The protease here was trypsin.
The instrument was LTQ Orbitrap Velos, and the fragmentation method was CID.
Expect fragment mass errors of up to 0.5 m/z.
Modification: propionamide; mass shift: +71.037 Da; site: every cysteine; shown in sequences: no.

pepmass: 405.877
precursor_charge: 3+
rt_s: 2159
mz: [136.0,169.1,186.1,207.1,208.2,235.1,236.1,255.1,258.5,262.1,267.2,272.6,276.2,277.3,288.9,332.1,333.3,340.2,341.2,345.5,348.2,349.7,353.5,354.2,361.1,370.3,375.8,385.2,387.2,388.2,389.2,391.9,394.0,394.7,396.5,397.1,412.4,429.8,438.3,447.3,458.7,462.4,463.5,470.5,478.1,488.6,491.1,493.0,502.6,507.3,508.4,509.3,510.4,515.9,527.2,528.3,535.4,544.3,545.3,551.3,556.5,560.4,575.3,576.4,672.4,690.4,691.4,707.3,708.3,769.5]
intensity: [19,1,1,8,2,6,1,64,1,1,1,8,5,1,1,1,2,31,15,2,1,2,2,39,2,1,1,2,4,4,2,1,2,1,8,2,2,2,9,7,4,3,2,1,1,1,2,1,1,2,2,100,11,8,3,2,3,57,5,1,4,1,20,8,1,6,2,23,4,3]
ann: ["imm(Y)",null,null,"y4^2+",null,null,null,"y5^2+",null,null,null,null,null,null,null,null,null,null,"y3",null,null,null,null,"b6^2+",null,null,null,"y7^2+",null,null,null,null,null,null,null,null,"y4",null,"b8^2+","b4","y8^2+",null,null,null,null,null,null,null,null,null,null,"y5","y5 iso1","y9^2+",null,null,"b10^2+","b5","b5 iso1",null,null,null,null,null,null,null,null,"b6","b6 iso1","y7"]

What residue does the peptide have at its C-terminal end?
It is lysine (K).

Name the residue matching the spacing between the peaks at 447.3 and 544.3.
The observed gap, 97.0, agrees with the residue mass of proline (P), 97.1.

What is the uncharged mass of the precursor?
1214.609 Da = 3 × (m/z − 1.00728).

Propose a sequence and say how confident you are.
NANFPYPAPPK, 0.99

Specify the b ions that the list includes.
b4, b5, b6, b8 and b10.

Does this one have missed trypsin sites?
None were missed.

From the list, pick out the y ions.
y3, y4, y5, y7, y8 and y9.

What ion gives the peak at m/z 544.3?
Peak at m/z 544.3, assigned b5: the first 5 residues (NANFP), charge 1+.